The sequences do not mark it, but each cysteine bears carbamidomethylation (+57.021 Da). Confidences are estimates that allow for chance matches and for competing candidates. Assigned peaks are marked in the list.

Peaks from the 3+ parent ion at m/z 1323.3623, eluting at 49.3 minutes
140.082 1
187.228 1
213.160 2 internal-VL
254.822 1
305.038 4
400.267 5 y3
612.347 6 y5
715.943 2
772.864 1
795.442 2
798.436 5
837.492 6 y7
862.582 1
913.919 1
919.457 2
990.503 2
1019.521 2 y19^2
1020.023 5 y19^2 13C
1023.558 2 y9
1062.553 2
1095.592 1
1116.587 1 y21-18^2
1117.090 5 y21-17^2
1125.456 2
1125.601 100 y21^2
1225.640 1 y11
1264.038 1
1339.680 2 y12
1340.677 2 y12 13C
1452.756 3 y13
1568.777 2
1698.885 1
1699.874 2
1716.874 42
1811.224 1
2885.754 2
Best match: SNERHARAAVLGENGRVLAGQTLDINMAGEPKPDRPK, 0.90
Modifications: none; Molecular formula: C166H279N57O54S; Calculated monoisotopic mass: 3967.0559 Da; Precursor mass error: +2.3 ppm; Bonds covered: 9 of 36; Protein match: RNA-binding protein Raly (RALY, Q9UKM9); Residues: 63-99; Organism: Homo sapiens; Observed mass: 3967.065 Da; Order not shown by the fragments: S1-R16, V17-L18, A19-D24, M27-A28, G29-E30, P31-K32, P33-D34, R35-K37

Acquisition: Derived from Homo sapiens. Sample conditions: material: kidney tissue; method: LC-MS/MS, Q Exactive HF. Tandem mass spectra were obtained by HCD.